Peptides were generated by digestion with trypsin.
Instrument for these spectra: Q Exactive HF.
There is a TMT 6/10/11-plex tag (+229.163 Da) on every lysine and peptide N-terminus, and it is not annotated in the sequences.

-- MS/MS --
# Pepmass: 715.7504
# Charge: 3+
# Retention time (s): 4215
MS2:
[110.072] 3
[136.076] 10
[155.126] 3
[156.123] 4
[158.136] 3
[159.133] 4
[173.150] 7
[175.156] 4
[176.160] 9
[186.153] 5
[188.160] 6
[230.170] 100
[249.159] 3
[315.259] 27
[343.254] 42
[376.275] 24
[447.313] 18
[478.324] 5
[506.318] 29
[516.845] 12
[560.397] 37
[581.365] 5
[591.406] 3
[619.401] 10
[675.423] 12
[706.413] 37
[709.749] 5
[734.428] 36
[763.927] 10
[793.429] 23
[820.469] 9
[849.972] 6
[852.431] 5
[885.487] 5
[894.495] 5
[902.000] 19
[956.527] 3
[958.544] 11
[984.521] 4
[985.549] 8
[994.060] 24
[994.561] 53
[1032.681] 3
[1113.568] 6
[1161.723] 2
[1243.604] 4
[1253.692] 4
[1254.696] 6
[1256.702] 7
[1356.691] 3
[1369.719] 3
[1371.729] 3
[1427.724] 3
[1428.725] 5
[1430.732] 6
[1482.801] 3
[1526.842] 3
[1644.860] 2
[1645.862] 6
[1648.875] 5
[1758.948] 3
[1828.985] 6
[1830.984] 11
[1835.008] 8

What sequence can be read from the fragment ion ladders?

The precursor ion (m/z 715.7504, charge 3+) has a neutral mass of 2144.229 Da.

Series: y; read from: C-terminus; start: water plus a proton (19.018):
y1 376.275: +357.257 = K(+229.16)
y2 447.313: +71.038 = A
y3 560.397: +113.084 = L/I
y4 675.423: +115.026 = D
y5 1032.681: +357.258 = K(+229.16)
y6 1161.723: +129.042 = E
y(n) 1526.842: +365.119 = unidentified residues
Mass difference, last y ion to MH+: 618.39 = unidentified residues

Series: b; read from: N-terminus; start: a proton (1.007):
b1 343.254: +342.247 = L/I with the terminal +229.16
b2 506.318: +163.064 = Y
b3 619.401: +113.083 = L/I
b4 734.428: +115.027 = D
b6 984.521: +250.093 = possibly C + F, or S + Y
b7 1113.568: +129.047 = E

Combined: LYLD<250.093>EKDLAK. These steps give only the mass of each gap. Any L could be I.

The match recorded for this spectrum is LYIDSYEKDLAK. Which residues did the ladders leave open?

- SY: calculated 250.095, observed 250.093
The whole peptide comes to 2144.234 Da, against 2144.229 measured.

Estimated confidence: 99%
What each peak is: immonium Y = 136.076, whole tag = 230.170, a1 = 315.259, b1 = 343.254, y1 = 376.275, y2 = 447.313, a2 = 478.324, b2 = 506.318, y5++ = 516.845, y3 = 560.397, y6++ = 581.365, a3 = 591.406, b3 = 619.401, y4 = 675.423, y8++ = 706.413, precursor-H2O+++ = 709.749, b4 = 734.428, y9++ = 763.927, b9++ = 793.429, y10++ = 820.469, b10++ = 849.972, b11++ = 885.487, y11++ = 902.000, a6 = 956.527, b6 = 984.521, y5 = 1032.681, b7 = 1113.568, y6 = 1161.723, y9 = 1526.842